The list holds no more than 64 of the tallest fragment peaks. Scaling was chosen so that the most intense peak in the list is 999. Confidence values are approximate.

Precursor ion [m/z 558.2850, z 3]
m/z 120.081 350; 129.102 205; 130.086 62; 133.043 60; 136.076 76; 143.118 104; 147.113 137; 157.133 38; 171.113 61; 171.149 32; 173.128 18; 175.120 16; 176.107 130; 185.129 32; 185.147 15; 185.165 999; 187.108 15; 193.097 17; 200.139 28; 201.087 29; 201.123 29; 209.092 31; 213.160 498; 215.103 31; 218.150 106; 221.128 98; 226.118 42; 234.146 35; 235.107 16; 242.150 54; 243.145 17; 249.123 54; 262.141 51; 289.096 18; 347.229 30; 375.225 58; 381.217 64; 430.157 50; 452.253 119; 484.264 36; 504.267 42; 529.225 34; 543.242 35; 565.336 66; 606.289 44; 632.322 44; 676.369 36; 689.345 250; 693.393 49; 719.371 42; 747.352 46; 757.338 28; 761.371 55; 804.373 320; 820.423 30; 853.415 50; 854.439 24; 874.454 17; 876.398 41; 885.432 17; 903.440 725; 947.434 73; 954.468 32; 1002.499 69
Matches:
  FTNKDITC[Carbamidomethyl]QIAYAK - 99%
Chemical formula: C74H117N19O23S; Intensity explained: 29%; Cleavages seen: 10 of 13; Protein: Large ribosomal subunit protein uL18 (NEMVEDRAFT_v1g236834, A7S1I9); Location: 55-68
Peak identities: 147.113 y1, 218.150 y2, 381.217 y3, 452.253 y4, 565.336 y5, 693.393 y6, 853.415 y7, 954.468 y8, 249.123 b2, 606.289 b5, 719.371 b6, 820.423 b7, 129.102 y1-H2O, 130.086 y1-NH3, 200.139 y2-H2O, 201.123 y2-NH3, 676.369 y6-NH3, 221.128 a2, 120.081 immonium F, 133.043 immonium C(cam), 136.076 immonium Y

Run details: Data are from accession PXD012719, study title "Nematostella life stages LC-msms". The sample analysed here came from Nematostella vectensis. Digestion of the proteins employed trypsin. Measured on Q Exactive (HCD).